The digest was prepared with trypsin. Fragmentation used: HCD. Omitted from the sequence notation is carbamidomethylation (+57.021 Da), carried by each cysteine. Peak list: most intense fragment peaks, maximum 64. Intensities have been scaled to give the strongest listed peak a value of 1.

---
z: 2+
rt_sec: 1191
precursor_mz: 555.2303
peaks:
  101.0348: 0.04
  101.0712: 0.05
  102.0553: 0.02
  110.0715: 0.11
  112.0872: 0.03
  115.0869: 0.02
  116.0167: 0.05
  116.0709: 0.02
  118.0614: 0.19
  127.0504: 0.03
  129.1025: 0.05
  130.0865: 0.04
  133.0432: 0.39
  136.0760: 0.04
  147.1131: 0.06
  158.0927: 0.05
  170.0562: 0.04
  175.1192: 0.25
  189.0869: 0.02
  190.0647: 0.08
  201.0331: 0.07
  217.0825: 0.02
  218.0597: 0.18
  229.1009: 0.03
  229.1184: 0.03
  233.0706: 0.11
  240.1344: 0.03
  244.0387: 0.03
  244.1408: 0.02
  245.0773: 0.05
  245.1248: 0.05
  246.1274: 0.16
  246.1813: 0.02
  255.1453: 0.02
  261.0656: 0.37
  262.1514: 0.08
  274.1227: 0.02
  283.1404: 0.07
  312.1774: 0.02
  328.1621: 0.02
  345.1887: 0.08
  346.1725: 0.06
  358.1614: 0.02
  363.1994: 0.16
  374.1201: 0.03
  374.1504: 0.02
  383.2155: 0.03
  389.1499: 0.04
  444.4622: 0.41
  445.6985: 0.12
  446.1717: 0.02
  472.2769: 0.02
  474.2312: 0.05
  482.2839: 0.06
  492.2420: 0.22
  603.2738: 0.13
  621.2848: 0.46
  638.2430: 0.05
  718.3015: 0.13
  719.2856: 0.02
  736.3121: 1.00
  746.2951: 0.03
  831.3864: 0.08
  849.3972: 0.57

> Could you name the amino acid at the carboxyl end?
Residue: arginine (R).

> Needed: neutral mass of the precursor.
M = (m/z − 1.00728) × 2 = 1108.446 Da.

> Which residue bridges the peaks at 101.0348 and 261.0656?
The difference is 160.0308, which corresponds to cysteine (C) with carbamidomethylation, residue mass 160.0306.

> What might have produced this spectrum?
(+43.01)-GCLDEETSR (prob. 99%)

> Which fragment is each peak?
101.0348  b1
102.0553  imm(E)
112.0872  imm(R-NH3)
133.0432  imm(C(cam))
158.0927  y1-NH3
175.1192  y1
189.0869  int TS
217.0825  int DE-CO
229.1184  int LD
233.0706  a2
244.1408  y2-H2O
245.0773  int DE
245.1248  y2-NH3
246.1274  int CL-CO
261.0656  b2
262.1514  y2
274.1227  int CL
345.1887  y3-H2O
346.1725  y3-NH3
358.1614  int LDE
363.1994  y3
374.1201  int DEE
374.1504  b3
389.1499  int CLD
474.2312  y4-H2O
492.2420  y4
603.2738  y5-H2O
621.2848  y5
718.3015  y6-H2O
719.2856  y6-NH3
736.3121  y6
831.3864  y7-H2O
849.3972  y7

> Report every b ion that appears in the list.
b1, b2 and b3.

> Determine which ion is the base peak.
Assignment for m/z 736.3121: y6, i.e. the last 6 residues (DEETSR), charge 1+.

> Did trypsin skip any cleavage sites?
None were missed.

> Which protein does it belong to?
Plectin (PLEC, Q15149), residues 3298 to 3306.